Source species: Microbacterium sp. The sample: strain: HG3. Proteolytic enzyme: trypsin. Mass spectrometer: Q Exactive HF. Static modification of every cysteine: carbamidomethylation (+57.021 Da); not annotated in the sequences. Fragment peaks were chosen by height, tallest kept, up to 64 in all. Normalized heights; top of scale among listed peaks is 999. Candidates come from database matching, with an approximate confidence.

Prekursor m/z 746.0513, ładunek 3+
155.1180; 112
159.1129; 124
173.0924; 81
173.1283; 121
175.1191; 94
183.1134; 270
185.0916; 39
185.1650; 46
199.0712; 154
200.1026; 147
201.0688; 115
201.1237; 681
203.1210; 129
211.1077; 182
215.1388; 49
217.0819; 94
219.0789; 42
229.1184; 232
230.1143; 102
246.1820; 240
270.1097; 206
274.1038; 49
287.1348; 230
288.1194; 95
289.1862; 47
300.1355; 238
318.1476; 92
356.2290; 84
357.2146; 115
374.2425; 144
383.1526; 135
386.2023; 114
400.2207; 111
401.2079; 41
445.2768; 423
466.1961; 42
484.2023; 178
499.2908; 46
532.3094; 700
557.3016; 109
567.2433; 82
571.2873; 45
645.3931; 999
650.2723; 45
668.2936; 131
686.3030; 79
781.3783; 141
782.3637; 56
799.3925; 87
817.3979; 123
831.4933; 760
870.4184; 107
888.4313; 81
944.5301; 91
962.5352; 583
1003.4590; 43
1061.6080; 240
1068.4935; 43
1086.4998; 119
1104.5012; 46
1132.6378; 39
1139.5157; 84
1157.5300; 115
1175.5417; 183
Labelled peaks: 246.1820 -> y2 +VK, 374.2425 -> y3 +Q, 445.2768 -> y4 +A, 532.3094 -> y5 +S, 645.3931 -> y6 +I, 831.4933 -> y8 +SV, 962.5352 -> y9 +M, 1061.6080 -> y10 +V, 1132.6378 -> y11 +A, 229.1184 -> b2 +EV, 817.3979 -> b8, 888.4313 -> b9 +A, 1003.4590 -> b10 +D, 1104.5012 -> b11 +T, 1175.5417 -> b12 +A, 356.2290 -> y3-H2O, 357.2146 -> y3-NH3, 944.5301 -> y9-H2O, 211.1077 -> b2-H2O, 383.1526 -> b4-H2O, 484.2023 -> b5-H2O, 686.3030 -> b7-H2O, 870.4184 -> b9-H2O, 1086.4998 -> b11-H2O, 1157.5300 -> b12-H2O, 201.1237 -> a2, 173.0924 -> internal-TA, 199.0712 -> internal-DT-H2O, 200.1026 -> internal-AQ, 201.0688 -> internal-MS-H2O, 215.1388 -> internal-TL, 217.0819 -> internal-DT, 219.0789 -> internal-MS, 270.1097 -> internal-ADT-H2O, 274.1038 -> internal-GDT, 287.1348 -> internal-SAQ, 288.1194 -> internal-ADT, 300.1355 -> internal-VMS-H2O, 318.1476 -> internal-VMS, 386.2023 -> internal-SAQV, 400.2207 -> internal-ISAQ
Peptide: EVGDTTTLADTAVMSVISAQVK
Confidence in the match: confident, 99%
Also possible: none found
Modifications: none | Elemental formula: C94H162N24O36S | Precursor mass error: +0.7 ppm | Matched intensity: 81% | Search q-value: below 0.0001 | Precursor neutral mass: 2235.132 Da | Stretches of unproven order: E1-V2, G3-L8, S15-V16, V21-K22